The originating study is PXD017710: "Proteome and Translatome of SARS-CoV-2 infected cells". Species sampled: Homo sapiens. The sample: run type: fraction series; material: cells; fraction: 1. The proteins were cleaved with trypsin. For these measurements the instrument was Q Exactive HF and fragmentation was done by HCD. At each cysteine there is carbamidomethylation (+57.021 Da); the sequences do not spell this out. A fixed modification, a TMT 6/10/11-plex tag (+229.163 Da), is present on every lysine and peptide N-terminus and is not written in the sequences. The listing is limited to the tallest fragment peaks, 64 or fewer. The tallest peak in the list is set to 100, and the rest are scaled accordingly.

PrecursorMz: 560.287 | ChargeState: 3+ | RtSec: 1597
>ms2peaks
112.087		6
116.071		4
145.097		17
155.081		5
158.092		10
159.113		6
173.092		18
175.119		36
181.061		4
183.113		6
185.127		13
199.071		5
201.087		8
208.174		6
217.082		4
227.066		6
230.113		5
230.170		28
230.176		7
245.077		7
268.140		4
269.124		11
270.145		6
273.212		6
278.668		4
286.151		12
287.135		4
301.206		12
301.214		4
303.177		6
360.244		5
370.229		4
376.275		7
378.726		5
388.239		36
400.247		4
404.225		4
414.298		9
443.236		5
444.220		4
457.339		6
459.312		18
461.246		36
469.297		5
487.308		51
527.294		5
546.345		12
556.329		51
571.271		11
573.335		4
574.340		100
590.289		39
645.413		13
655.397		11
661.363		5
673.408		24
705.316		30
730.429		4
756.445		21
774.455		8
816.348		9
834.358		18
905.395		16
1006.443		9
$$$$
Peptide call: ASVSVTAEDEGTQR
Probability correct: 99%
Mods: only the fixed ones; Molecular formula: C65[13C]4H116N19[15N]O28; Monoisotopic mass: 1677.8372 Da; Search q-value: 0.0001; Taxon: Homo sapiens; Neutral mass: 1677.839 Da; Stretches of unproven order: none
Annotated peaks: 175.12: y1, 303.18: y2, 404.23: y3, 461.25: y4, 590.29: y5, 705.32: y6, 834.36: y7, 905.40: y8, 1006.44: y9, 301.21: b1, 388.24: b2, 487.31: b3, 574.34: b4, 673.41: b5, 774.46: b6, 158.09: y1-NH3, 286.15: y2-NH3, 443.24: y4-H2O, 444.22: y4-NH3, 287.14: y5-NH3++, 816.35: y7-H2O, 370.23: b2-H2O, 469.30: b3-H2O, 556.33: b4-H2O, 655.40: b5-H2O, 756.45: b6-H2O, 273.21: a1, 360.24: a2, 459.31: a3, 546.35: a4, 645.41: a5, 145.10: internal-TA-CO, 155.08: internal-TA-H2O, 173.09: internal-TA, 201.09: internal-AE, 217.08: internal-ED-CO, 227.07: internal-ED-H2O, 230.11: internal-TQ, 245.08: internal-ED, 112.09: immonium R-NH3, 230.17: whole tag